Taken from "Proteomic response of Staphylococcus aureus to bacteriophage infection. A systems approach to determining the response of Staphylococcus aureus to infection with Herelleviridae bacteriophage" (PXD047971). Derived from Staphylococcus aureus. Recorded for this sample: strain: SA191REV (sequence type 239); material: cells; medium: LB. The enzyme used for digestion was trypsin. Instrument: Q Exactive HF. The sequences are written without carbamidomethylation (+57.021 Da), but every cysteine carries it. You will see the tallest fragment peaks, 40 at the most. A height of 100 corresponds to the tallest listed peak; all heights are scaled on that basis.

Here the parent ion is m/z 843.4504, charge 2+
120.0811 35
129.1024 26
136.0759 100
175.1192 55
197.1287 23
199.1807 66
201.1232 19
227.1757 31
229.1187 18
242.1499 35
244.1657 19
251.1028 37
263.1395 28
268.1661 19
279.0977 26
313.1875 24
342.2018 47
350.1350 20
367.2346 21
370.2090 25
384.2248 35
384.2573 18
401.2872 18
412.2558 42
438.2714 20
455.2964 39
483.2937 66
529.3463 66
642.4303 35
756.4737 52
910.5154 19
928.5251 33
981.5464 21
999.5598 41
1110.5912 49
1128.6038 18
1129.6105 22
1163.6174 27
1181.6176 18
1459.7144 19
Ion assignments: 175.1192 is y1, 401.2872 is y3, 529.3463 is y5, 642.4303 is y6, 756.4737 is y7, 928.5251 is y9, 999.5598 is y10, 1110.5912 is y11, 1459.7144 is y14, 227.1757 is b2, 342.2018 is b3, 384.2573 is y3-17, 455.2964 is y4-17, 910.5154 is y9-18, 981.5464 is y10-18, 1163.6174 is y12-18, 199.1807 is a2, 201.1232 is internal LD-28, 229.1187 is internal LD, 242.1499 is internal IGA, 251.1028 is internal DY-28, 279.0977 is internal DY, 350.1350 is internal DYA, 136.0759 is imm. Y
Likeliest peptide: LLDYAE(-18.01)AGDNIGALLR
Probability correct: 0.75
Alternative assignments: LLDYAEAGD(-18.01)NIGALLR - 0.15
Protein's organism: Staphylococcus aureus